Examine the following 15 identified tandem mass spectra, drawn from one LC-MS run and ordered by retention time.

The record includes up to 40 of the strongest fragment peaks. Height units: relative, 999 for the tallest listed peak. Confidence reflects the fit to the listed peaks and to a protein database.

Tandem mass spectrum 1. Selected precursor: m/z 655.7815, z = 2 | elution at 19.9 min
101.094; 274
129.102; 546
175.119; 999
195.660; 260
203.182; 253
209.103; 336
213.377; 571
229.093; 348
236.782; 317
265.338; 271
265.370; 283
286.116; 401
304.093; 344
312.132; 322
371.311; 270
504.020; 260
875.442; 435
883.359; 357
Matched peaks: {"y(1) +R": 175.119, "y(7)": 883.359, "b(2) +NN": 229.093, "b(3) +G": 286.116}
Peptide call: NNGAANSSWM[Oxidation]SR
Confidence in the match: 0.90
Runners-up: none in contention
Error: +1.1 ppm; Share of listed intensity explained: 31%; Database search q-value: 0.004; Neutral mass: 1309.548 Da

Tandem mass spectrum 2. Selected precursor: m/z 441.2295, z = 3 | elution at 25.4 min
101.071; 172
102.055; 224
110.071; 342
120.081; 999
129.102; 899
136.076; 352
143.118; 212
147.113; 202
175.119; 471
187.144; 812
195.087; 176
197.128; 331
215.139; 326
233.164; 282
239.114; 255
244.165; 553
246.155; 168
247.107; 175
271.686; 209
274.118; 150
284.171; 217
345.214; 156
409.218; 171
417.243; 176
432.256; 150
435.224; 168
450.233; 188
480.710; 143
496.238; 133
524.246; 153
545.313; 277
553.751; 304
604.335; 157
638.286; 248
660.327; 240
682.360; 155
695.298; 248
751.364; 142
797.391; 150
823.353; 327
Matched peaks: {"y(1) +R": 175.119, "y(3) +LE": 417.243, "y(5) +GA": 545.313, "y(6) +D": 660.327, "y(8)-H2O++": 450.233, "b(2)-H2O": 274.118, "a(1)": 101.071, "parent-H2O+++": 435.224, "Imm-E": 102.055, "Imm-Y": 136.076}
Peptide call: QYIEKDGALER
Confidence in the match: 0.90
Runners-up: none in contention
Error: -0.5 ppm; Share of listed intensity explained: 22%; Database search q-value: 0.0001; Neutral mass: 1320.667 Da

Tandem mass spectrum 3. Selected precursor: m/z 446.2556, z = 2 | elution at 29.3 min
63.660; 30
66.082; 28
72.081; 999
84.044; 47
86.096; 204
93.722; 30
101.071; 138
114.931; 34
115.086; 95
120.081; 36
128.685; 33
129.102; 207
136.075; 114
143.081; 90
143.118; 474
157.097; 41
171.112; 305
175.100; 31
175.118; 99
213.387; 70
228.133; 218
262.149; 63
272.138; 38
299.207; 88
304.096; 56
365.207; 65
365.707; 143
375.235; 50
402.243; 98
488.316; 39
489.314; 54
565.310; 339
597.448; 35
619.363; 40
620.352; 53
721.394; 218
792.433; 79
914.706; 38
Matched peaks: {"y(1) +R": 175.118, "y(3) +LN": 402.243, "y(4) +Y": 565.310, "y(6) +GV": 721.394, "y(7) +A": 792.433, "b(2) +VA": 171.112, "b(3) +G": 228.133, "y(2)-NH3": 272.138, "a(2)": 143.118, "int GV-CO": 129.102, "int GV": 157.097, "Imm-V": 72.081, "Imm-L/I": 86.096, "Imm-Y": 136.075}
Peptide call: VAGVYLNR
Confidence in the match: 0.99
Runners-up: none in contention
Error: -0.8 ppm; Share of listed intensity explained: 71%; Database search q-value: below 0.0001; From protein: Endolytic murein transglycosylase (mltG, A0ABY0U9G0); Position in protein: 226-233; Neutral mass: 890.497 Da

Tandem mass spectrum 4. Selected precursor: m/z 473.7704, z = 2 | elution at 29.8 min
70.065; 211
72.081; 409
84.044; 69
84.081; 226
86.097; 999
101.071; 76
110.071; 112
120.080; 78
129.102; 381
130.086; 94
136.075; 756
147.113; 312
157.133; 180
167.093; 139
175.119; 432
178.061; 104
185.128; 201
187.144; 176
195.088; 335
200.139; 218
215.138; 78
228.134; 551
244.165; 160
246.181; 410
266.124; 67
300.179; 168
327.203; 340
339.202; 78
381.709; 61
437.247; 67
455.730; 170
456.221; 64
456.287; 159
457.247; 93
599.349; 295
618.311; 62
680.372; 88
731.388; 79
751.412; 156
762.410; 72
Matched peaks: {"y(1) +K": 147.113, "y(5)": 599.349, "y(5)++": 300.179, "y(6) +Y": 762.410, "y(6)++": 381.709, "b(2) +LA": 185.128, "y(1)-H2O": 129.102, "y(1)-NH3": 130.086, "a(2)": 157.133, "int PIQ": 339.202, "Imm-P": 70.065, "Imm-Q-NH3": 84.044, "Imm-K-NH3": 84.081, "Imm-L/I": 86.097, "Imm-Q": 101.071, "Imm-Y": 136.075}
Peptide call: LAYPIQNK
Confidence in the match: 0.90
Runners-up: none in contention
Error: -2.2 ppm; Share of listed intensity explained: 48%; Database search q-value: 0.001; Neutral mass: 945.526 Da

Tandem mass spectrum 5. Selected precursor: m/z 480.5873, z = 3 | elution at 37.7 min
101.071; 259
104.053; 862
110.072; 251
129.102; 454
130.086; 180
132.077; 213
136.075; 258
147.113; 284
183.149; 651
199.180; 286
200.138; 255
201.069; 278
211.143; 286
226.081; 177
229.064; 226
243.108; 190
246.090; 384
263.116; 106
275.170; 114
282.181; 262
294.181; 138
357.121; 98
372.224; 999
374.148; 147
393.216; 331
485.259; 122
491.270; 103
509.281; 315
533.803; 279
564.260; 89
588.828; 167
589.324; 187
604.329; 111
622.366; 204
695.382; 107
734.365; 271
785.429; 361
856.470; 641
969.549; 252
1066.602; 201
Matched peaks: {"y(1) +K": 147.113, "y(3) +GA": 275.170, "y(4) +P": 372.224, "y(5) +H": 509.281, "y(6) +I": 622.366, "y(7) +Y": 785.429, "y(7)++": 393.216, "y(8) +A": 856.470, "y(9) +L": 969.549, "y(10) +P": 1066.602, "y(10)++": 533.803, "b(2) +MN": 246.090, "b(3) +Q": 374.148, "y(1)-H2O": 129.102, "y(1)-NH3": 130.086, "y(2)-H2O": 200.138, "y(11)-NH3++": 589.324, "b(2)-NH3": 229.064, "b(3)-NH3": 357.121, "int PL-CO": 183.149, "int PL": 211.143, "int NQ": 243.108, "int PLA": 282.181, "int PLAYIH": 695.382, "Imm-Q": 101.071, "Imm-M": 104.053, "Imm-H": 110.072, "Imm-Y": 136.075}
Peptide call: MNQPLAYIHPGAK
Confidence in the match: 0.99
Runners-up: none in contention
Error: +0.7 ppm; Share of listed intensity explained: 81%; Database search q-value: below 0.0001; From protein: Acyl-[acyl-carrier-protein]--UDP-N-acetylglucosamine O-acyltransferase (SAMN05192540_2958, A0A1H4RTD3); Position in protein: 1-13; Neutral mass: 1438.740 Da

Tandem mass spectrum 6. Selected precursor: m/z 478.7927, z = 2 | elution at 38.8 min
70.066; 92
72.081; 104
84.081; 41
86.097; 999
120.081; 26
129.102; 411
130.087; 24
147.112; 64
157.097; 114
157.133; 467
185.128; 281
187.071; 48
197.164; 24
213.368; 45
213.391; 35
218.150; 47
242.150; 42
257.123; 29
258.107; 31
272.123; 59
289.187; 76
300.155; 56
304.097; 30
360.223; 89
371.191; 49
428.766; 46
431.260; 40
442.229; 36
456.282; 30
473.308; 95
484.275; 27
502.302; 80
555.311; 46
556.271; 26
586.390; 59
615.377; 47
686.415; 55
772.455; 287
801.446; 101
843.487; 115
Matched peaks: {"y(1) +K": 147.112, "y(2) +A": 218.150, "y(3) +A": 289.187, "y(4) +A": 360.223, "y(5) +L": 473.308, "y(6) +I": 586.390, "y(8) +GE": 772.455, "y(9) +A": 843.487, "b(2) +LA": 185.128, "b(3) +G": 242.150, "b(4) +E": 371.191, "b(5) +I": 484.275, "y(1)-H2O": 129.102, "y(1)-NH3": 130.087, "y(5)-NH3": 456.282, "a(2)": 157.133, "int GE": 187.071, "int AGE": 258.107, "int GEI": 300.155, "Imm-K-NH3": 84.081, "Imm-L/I": 86.097}
Peptide call: LAGEILAAAK
Confidence in the match: 0.99
Runners-up: none in contention
Error: +0.6 ppm; Share of listed intensity explained: 76%; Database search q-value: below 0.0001; From protein: Small ribosomal subunit protein uS7 (rpsG, A0A1H4N8S9); Position in protein: 122-131; Neutral mass: 955.571 Da
Likely co-fragmented peptide: GVDALANAVK (2+, m/z 479.27): b(2) 157.097, b(3) 272.123, y(4) 431.260, y(6) 615.377, y(7) 686.415, y(8) 801.446

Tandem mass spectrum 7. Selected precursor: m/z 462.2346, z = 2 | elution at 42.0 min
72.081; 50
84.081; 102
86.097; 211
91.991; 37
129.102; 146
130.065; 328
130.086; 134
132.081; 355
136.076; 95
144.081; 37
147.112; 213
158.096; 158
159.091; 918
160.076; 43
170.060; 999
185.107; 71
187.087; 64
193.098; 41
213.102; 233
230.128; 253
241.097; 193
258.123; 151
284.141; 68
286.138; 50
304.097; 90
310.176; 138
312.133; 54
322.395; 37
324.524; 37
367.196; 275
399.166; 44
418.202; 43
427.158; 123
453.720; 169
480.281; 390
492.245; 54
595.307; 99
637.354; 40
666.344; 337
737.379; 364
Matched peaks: {"y(1) +K": 147.112, "y(2) +Y": 310.176, "y(3) +G": 367.196, "y(4) +L": 480.281, "y(5) +D": 595.307, "y(6) +A": 666.344, "y(7) +A": 737.379, "b(2) +WA": 258.123, "y(1)-H2O": 129.102, "y(1)-NH3": 130.086, "a(2)": 230.128, "parent-NH3++": 453.720, "int DLG": 286.138, "Imm-K-NH3": 84.081, "Imm-L/I": 86.097, "Imm-Y": 136.076, "Imm-W": 159.091}
Peptide call: WAADLGYK
Confidence in the match: 0.99
Runners-up: none in contention
Error: -0.2 ppm; Share of listed intensity explained: 56%; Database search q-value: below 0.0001; Neutral mass: 922.455 Da

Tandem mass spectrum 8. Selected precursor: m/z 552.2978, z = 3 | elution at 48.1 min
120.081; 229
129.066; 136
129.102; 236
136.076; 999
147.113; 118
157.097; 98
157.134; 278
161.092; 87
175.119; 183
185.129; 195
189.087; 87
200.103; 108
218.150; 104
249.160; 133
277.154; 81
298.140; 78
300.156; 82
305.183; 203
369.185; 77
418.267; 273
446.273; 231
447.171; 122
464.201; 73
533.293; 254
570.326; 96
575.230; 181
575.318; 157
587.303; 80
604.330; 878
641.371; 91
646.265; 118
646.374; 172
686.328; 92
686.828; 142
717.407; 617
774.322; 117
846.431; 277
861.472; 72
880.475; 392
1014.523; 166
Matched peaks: {"y(1) +R": 175.119, "y(4) +GTI": 446.273, "y(5) +E": 575.318, "y(8) +EAA": 846.431, "y(10) +PA": 1014.523, "b(2) +AL": 185.129, "a(2)": 157.134}
Peptide call: ALIGATNPAEAAEGTIR
Confidence in the match: 0.90
Runners-up: none in contention
Error: +1.8 ppm; Share of listed intensity explained: 18%; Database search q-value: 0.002; From protein: Nucleoside diphosphate kinase (ndk, A0ABU7IWH5); Position in protein: 88-104; Neutral mass: 1653.872 Da
Likely co-fragmented peptide: TSEEQAQYLADLSAK (3+, m/z 551.94): y(1) 147.113, b(2) 189.087, y(2) 218.150, y(3) 305.183, y(4) 418.267, b(4) 447.171, y(5) 533.293, b(5) 575.230, y(6) 604.330, b(6) 646.265, b(7) 774.322, y(8) 880.475

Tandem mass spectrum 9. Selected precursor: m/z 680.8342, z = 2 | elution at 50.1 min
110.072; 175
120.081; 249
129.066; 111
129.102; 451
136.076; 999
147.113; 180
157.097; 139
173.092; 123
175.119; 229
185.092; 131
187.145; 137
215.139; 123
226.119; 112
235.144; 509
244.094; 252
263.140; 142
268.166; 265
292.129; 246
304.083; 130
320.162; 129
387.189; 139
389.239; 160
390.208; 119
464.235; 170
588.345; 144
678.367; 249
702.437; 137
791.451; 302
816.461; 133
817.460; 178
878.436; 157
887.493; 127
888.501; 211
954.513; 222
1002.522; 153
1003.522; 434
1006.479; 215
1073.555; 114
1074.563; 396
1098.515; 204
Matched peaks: {"y(1) +K": 147.113, "y(4) +TES": 464.235, "y(6) +TI": 678.367, "y(7) +L": 791.451, "y(8) +Y": 954.513, "b(2) +AG": 129.066, "b(3) +D": 244.094, "y(1)-H2O": 129.102, "Imm-Y": 136.076}
Peptide call: AGDYYLTITESK
Confidence in the match: 0.99
Runners-up: none in contention
Error: -1.4 ppm; Share of listed intensity explained: 33%; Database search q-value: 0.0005; Neutral mass: 1359.654 Da
Likely co-fragmented peptide: ATIADADIVVSAGR (2+, m/z 679.87): b(2) 173.092, y(1) 175.119, y(4) 390.208, y(6) 588.345, y(8) 816.461, y(9) 887.493, y(10) 1002.522, y(11) 1073.555

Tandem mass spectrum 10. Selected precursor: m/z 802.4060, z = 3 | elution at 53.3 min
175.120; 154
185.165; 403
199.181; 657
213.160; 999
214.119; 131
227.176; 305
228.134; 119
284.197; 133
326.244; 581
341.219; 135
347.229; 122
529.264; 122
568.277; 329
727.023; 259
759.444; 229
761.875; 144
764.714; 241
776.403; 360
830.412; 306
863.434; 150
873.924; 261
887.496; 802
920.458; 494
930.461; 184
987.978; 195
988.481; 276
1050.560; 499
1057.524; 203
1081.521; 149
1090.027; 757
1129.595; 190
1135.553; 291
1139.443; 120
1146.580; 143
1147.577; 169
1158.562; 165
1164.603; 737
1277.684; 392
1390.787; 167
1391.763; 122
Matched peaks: {"y(1) +R": 175.120, "y(7)": 776.403, "y(8) +S": 863.434, "y(9) +G": 920.458, "y(10) +H": 1057.524, "y(10)++": 529.264, "y(11) +T": 1158.562, "y(15)++": 761.875, "y(16)++ +H": 830.412, "y(17)++ +S": 873.924, "y(18)++ +L": 930.461, "y(19)++ +D": 987.978, "y(21)++ +GF": 1090.027, "y(21)+++": 727.023, "y(22)++ +L": 1146.580, "y(22)+++": 764.714, "b(2) +IL": 227.176, "b(3) +G": 284.197, "y(21)-NH3++": 1081.521, "a(2)": 199.181, "int VN": 214.119, "y(19)++ M+1": 988.481}
Peptide call: ILGFDLSHGGHLTHGSPVNFSGR
Confidence in the match: 0.99
Runners-up: none in contention
Error: -3.1 ppm; Share of listed intensity explained: 47%; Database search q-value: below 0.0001; From protein: Serine hydroxymethyltransferase (glyA, A0ABY0U9V5); Position in protein: 108-130; Neutral mass: 2404.196 Da

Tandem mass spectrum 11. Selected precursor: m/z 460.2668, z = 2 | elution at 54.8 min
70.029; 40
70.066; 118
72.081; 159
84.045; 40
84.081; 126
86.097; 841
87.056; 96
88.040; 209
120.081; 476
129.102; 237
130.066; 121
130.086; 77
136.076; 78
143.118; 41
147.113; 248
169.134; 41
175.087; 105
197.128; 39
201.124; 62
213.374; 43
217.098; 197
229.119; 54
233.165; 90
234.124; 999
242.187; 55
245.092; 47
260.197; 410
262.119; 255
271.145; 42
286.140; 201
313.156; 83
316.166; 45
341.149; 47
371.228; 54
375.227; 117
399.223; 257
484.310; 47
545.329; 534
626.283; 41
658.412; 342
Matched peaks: {"y(1) +K": 147.113, "y(2) +I": 260.197, "y(3) +D": 375.227, "y(5) +GI": 545.329, "y(6) +I": 658.412, "b(2) +NF": 262.119, "y(1)-H2O": 129.102, "y(1)-NH3": 130.086, "y(2)-H2O": 242.187, "b(2)-NH3": 245.092, "a(1)": 87.056, "a(2)": 234.124, "int ID-CO": 201.124, "int ID": 229.119, "int GID": 286.140, "int IGID": 399.223, "Imm-K-NH3": 84.081, "Imm-L/I": 86.097, "Imm-D": 88.040, "Imm-F": 120.081}
Peptide call: NFIGIDIK
Confidence in the match: 0.99
Runners-up: none in contention
Error: +1.7 ppm; Share of listed intensity explained: 79%; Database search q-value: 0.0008; Neutral mass: 918.519 Da

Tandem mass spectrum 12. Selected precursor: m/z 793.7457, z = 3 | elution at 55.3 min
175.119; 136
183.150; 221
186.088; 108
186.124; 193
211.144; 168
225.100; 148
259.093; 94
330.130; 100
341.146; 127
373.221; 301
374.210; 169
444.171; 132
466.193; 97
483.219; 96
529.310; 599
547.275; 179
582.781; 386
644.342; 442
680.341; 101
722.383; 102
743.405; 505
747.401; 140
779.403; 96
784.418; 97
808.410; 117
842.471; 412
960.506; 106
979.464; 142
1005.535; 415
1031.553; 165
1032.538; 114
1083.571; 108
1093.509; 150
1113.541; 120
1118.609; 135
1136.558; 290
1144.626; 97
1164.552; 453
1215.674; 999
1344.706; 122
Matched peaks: {"y(1) +R": 175.119, "y(3) +PT": 373.221, "y(5) +GV": 529.310, "y(6) +D": 644.342, "y(7) +V": 743.405, "y(8) +V": 842.471, "y(9) +Y": 1005.535, "y(10) +L": 1118.609, "y(11) +P": 1215.674, "b(7)": 808.410, "b(9) +GN": 979.464, "b(10) +N": 1093.509, "b(11) +A": 1164.552, "b(11)++": 582.781, "a(11)": 1136.558, "int PL-CO": 183.150, "int NA": 186.088, "int PL": 211.144, "int PLY": 374.210}
Peptide call: VRGFNSFGNNAPLYVVDGVPTR
Confidence in the match: 0.99
Runners-up: none in contention
Error: +0.9 ppm; Share of listed intensity explained: 71%; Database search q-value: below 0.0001; From protein: TonB-dependent receptor (V1I91_14010, A0ABU7IW86); Position in protein: 194-215; Neutral mass: 2378.215 Da

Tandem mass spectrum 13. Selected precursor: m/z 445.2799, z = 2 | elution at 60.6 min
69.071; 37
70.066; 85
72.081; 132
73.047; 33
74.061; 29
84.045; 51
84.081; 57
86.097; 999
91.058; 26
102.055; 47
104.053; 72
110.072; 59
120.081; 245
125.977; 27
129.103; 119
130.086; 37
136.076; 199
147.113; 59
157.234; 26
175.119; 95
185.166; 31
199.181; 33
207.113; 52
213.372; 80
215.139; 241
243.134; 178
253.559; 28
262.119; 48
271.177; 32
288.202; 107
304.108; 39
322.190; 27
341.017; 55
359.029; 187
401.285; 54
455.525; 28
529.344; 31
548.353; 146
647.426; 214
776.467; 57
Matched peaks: {"y(1) +R": 175.119, "y(2) +L": 288.202, "y(3) +L": 401.285, "y(4) +F": 548.353, "y(5) +V": 647.426, "y(6) +E": 776.467, "b(2) +IE": 243.134, "y(2)-NH3": 271.177, "a(2)": 215.139, "Imm-V": 72.081, "Imm-E-H2O": 84.045, "Imm-L/I": 86.097, "Imm-E": 102.055, "Imm-F": 120.081}
Peptide call: IEVFLLR
Confidence in the match: 0.99
Runners-up: none in contention
Error: +2.2 ppm; Share of listed intensity explained: 63%; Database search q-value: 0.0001; Neutral mass: 888.545 Da

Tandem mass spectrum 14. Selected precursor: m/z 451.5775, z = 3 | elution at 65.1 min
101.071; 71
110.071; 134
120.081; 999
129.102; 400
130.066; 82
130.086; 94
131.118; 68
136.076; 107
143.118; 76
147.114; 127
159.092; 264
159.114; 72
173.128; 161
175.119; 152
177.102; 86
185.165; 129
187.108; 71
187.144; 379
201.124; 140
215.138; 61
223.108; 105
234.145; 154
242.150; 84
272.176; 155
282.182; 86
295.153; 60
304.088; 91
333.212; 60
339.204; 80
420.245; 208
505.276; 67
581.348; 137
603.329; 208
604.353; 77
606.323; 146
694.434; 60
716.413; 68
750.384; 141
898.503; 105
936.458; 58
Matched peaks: {"y(1) +K": 147.114, "y(2) +S": 234.145, "y(3) +V": 333.212, "y(4) +S": 420.245, "y(5) +W": 606.323, "y(7) +GS": 750.384, "b(2) +VS": 187.108, "y(1)-H2O": 129.102, "y(1)-NH3": 130.086, "y(5)-NH3++": 295.153, "y(9)-H2O": 936.458, "b(3)-H2O": 282.182, "a(2)": 159.114, "int SL-CO": 173.128, "int SL": 201.124, "Imm-F": 120.081, "Imm-W": 159.092}
Peptide call: VSLVGFGSWSVSK
Confidence in the match: 0.99
Runners-up: none in contention
Error: -2.2 ppm; Share of listed intensity explained: 56%; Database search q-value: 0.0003; Neutral mass: 1351.711 Da

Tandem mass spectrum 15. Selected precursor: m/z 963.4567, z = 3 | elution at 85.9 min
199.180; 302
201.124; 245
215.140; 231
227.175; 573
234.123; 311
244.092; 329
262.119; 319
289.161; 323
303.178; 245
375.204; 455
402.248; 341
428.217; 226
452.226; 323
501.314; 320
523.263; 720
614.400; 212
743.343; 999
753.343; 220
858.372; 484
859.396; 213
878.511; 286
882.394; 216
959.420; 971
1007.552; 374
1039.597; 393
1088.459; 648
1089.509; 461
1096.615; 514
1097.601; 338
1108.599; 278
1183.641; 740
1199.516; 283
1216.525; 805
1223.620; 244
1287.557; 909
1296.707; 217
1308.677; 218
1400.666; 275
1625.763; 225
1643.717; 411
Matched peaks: {"y(2) +NR": 289.161, "y(3) +Y": 452.226, "y(4) +A": 523.263, "y(6) +GY": 743.343, "y(7) +D": 858.372, "y(8) +T": 959.420, "y(9) +E": 1088.459, "y(10) +Q": 1216.525, "y(11) +A": 1287.557, "y(12) +I": 1400.666, "y(15) +GGE": 1643.717, "b(2) +NF": 262.119, "b(3) +L": 375.204, "y(10)-NH3": 1199.516, "a(2)": 234.123, "int LS": 201.124, "int DQ": 244.092}
Peptide call: NFLSTAVDQLGVGGEIAQETDGYAYNR
Confidence in the match: 0.90
Runners-up: none in contention
Error: -4.9 ppm; Share of listed intensity explained: 54%; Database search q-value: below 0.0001; Neutral mass: 2887.348 Da

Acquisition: Derived from Maribacter sp. MAR_2009_72. Conditions of this sample: strain: MAR_2009_72 (DSM 29384); material: cells; medium: HaHa_100V with 0.3 g/L casamino acids; treatment: galactose; dose: 2 g/L; time: harvest at OD600 0.25. The digestion used trypsin. Precursors were fragmented using HCD; instrument: Q Exactive HF.